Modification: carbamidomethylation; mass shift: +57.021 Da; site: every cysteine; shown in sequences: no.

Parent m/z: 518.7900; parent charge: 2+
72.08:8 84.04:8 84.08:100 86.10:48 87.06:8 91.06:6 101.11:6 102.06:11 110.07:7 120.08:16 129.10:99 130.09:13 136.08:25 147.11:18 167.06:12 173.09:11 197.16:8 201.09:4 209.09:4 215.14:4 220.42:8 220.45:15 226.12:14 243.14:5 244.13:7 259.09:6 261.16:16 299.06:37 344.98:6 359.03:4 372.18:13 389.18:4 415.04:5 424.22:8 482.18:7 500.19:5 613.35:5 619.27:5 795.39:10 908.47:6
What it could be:
1) KLEELYNK (99%)
Mods: none
Theoretical neutral mass: 1035.5601 Da
Error: +5.2 ppm
Backbone bonds with an ion: 5 of 7
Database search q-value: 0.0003
Source protein: Dynamin-like protein, putative (PF3D7_1218500, Q8I5M3)
Position in protein: 369-376
Organism: Plasmodium falciparum
Observed mass: 1035.565 Da
Residues whose order the peaks leave open: E3-L5
Peak labels: 84.04: immonium E-H2O; 84.08: immonium K-NH3; 86.10: immonium L/I; 87.06: immonium N; 101.11: a1; 102.06: immonium E; 129.10: y1-H2O; 130.09: y1-NH3; 136.08: immonium Y; 147.11: y1; 244.13: y2-NH3; 261.16: y2; 372.18: internal LEE; 424.22: y3; 613.35: b5; 795.39: y6; 908.47: y7

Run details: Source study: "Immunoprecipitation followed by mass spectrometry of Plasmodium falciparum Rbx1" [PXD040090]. The origin of the sample is Plasmodium falciparum 3D7. Sample details: genotype: episomal PfRbx1-myc expression; treatment: Myc-Trap immunoprecipitation; extract: anti-Myc immunoprecipitate eluate. The digesting enzyme was trypsin. Precursors were fragmented using HCD; instrument: Q Exactive HF.